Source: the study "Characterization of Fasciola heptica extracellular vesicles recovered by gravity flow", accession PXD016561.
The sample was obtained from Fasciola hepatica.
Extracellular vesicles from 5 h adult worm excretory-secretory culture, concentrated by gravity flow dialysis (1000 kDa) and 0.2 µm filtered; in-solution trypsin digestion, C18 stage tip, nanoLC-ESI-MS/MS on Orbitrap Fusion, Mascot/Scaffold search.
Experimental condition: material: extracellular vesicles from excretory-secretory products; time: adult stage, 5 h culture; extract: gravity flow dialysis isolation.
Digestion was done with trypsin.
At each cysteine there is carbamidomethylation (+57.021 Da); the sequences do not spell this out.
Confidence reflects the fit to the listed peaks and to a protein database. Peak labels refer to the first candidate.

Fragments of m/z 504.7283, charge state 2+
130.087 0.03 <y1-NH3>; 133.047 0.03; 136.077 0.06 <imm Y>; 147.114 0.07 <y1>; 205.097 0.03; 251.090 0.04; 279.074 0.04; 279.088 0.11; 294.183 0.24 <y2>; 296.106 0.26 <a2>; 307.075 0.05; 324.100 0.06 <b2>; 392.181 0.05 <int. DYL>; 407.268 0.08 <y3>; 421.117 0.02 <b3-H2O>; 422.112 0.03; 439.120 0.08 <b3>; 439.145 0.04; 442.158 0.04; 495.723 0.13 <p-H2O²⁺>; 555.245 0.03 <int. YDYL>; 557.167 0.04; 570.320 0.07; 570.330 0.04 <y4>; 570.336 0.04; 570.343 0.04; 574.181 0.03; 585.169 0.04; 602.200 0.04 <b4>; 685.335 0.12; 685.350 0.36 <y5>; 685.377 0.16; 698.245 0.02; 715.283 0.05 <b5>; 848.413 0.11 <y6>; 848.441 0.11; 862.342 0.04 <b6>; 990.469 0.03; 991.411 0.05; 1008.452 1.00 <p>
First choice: CYDYLFK (99%)
Mods: only the fixed ones | Molecular formula: C48H65N9O13S | Theoretical neutral mass: 1007.4423 Da | Precursor error: -0.2 ppm | Explained intensity: 70% | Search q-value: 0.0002 | Organism: Fasciola hepatica | Precursor neutral mass: 1007.442 Da